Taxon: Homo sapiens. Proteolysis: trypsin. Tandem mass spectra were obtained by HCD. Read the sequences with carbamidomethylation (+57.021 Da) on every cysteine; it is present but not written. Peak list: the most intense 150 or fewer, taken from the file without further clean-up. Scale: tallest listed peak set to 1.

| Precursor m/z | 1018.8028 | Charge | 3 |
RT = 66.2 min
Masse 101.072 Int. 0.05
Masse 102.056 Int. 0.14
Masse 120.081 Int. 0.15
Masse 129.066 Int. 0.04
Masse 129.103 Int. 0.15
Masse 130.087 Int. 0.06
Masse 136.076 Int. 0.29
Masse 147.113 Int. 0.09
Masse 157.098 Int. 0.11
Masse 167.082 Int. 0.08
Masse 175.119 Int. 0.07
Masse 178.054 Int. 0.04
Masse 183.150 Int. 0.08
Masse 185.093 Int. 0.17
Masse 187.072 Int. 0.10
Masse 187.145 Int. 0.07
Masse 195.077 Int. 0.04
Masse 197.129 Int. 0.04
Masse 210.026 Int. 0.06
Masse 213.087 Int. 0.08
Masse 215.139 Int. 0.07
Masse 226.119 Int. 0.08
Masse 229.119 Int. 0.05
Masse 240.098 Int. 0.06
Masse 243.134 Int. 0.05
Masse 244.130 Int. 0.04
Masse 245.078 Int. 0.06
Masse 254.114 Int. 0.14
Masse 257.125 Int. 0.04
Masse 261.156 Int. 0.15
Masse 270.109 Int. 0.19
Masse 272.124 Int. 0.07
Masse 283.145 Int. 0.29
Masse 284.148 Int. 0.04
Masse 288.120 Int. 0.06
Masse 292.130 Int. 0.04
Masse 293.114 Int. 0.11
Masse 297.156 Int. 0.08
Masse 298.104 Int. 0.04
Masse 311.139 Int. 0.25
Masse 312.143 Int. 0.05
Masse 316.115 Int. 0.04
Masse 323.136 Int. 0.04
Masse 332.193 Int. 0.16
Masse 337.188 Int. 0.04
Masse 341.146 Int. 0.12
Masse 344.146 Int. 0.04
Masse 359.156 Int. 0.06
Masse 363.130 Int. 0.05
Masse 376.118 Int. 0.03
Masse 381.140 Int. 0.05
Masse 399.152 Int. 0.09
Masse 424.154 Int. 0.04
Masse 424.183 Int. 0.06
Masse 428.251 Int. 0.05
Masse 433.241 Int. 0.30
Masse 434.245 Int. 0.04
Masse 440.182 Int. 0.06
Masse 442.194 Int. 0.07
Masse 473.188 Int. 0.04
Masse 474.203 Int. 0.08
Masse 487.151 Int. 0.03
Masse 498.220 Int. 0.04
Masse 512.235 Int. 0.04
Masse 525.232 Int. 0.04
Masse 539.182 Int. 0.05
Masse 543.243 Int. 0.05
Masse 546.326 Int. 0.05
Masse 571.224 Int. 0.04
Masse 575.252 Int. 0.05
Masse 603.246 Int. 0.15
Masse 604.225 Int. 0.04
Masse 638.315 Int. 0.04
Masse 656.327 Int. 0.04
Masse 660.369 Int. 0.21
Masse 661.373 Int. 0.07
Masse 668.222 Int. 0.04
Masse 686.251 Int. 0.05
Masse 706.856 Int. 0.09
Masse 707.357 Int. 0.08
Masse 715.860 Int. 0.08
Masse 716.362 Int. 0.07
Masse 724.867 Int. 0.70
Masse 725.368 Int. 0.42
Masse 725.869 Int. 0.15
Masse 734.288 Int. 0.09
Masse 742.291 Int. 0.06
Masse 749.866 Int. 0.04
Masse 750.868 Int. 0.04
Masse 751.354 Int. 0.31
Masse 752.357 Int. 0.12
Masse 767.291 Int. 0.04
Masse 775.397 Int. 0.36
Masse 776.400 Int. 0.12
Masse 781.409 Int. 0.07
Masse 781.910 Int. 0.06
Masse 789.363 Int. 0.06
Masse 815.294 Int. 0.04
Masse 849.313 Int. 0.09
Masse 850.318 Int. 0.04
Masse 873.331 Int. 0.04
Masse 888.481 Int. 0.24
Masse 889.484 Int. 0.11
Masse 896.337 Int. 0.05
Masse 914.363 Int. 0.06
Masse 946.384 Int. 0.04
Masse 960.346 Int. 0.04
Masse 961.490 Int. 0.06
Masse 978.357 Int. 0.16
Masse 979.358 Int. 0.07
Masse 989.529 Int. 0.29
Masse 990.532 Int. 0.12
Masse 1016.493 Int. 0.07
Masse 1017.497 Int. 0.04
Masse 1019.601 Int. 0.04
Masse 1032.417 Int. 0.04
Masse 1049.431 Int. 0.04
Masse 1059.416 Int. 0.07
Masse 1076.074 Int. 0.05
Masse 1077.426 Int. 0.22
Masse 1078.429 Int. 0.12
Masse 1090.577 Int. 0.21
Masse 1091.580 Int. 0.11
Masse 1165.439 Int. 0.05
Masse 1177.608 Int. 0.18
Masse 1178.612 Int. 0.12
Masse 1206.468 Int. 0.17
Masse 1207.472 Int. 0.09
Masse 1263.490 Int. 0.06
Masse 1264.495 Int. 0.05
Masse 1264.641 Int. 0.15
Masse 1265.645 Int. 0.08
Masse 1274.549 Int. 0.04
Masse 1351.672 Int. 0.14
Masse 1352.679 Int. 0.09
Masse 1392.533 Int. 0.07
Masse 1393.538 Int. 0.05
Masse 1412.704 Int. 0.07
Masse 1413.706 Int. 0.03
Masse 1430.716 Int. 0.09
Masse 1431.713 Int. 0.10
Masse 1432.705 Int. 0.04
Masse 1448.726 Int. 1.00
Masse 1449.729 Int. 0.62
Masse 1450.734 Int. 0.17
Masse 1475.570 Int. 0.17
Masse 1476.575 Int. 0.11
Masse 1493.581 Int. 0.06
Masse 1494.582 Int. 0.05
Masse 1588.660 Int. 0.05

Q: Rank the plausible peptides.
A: YFYEMDEVEGETLPSSSTTLDNLTANK
P(correct): 99%
Other contenders: none close

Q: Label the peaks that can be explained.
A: y1+ = 147.113, y2+ = 261.156, y3+ = 332.193, y4+ = 433.241, y5+ = 546.326, y6+ = 660.369, y7+ = 775.397, y8+ = 888.481, y9+ = 989.529, y10+ = 1090.577, y11+ = 1177.608, y12+ = 1264.641, y13+ = 1351.672, y14+ = 1448.726, y14++ = 724.867, y15++ = 781.409, b2+ = 311.139, b3+ = 474.203, b4+ = 603.246, b5+ = 734.288, b6+ = 849.313, b7+ = 978.357, b8+ = 1077.426, b9+ = 1206.468, b10+ = 1263.490, b11+ = 1392.533, b12+ = 1493.581, y1-H2O+ = 129.103, y1-NH3+ = 130.087, y2-NH3+ = 244.130, y14-H2O+ = 1430.716, y14-H2O++ = 715.860, b7-H2O+ = 960.346, b8-H2O+ = 1059.416, b12-H2O+ = 1475.570, b13-H2O+ = 1588.660, a2+ = 283.145, a4+ = 575.252, a8+ = 1049.431, PS-CO internal = 157.098, PS-H2O internal = 167.082, PS internal = 185.093, EG internal = 187.072, TL-CO internal = 187.145, TL-H2O internal = 197.129, TL internal = 215.139, EV internal = 229.119, DE internal = 245.078, PSS-H2O internal = 254.114, GET-H2O internal = 270.109, PSS internal = 272.124, GET internal = 288.120, YE internal = 293.114, EGE-H2O internal = 298.104, EGE internal = 316.115, DEV internal = 344.146, PSSS internal = 359.156, EMD internal = 376.118, YEM internal = 424.154, FYE internal = 440.182, DEVE internal = 473.188, YEMD internal = 539.182, FYEM internal = 571.224, Imm-E = 102.056, Imm-F = 120.081, Imm-Y = 136.076, a2+ 13C = 284.148, b2+ 13C = 312.143, y4+ 13C = 434.245, y6+ 13C = 661.373, y14-H2O++ 13C = 716.362, y14++ 13C = 725.368, y14++ 13C2 = 725.869, y7+ 13C = 776.400, y15++ 13C = 781.910, b6+ 13C = 850.318, y8+ 13C = 889.484, b7+ 13C = 979.358, y9+ 13C = 990.532, b8+ 13C = 1078.429, y10+ 13C = 1091.580, y11+ 13C = 1178.612, b9+ 13C = 1207.472, b10+ 13C = 1264.495, y12+ 13C = 1265.645, y13+ 13C = 1352.679, b11+ 13C = 1393.538, y14-H2O+ 13C = 1431.713, y14-H2O+ 13C2 = 1432.705, y14+ 13C = 1449.729, y14+ 13C2 = 1450.734, b12-H2O+ 13C = 1476.575, b12+ 13C = 1494.582

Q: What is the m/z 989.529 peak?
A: m/z 989.529 represents y9+, namely the last 9 residues (TLDNLTANK), charge 1+.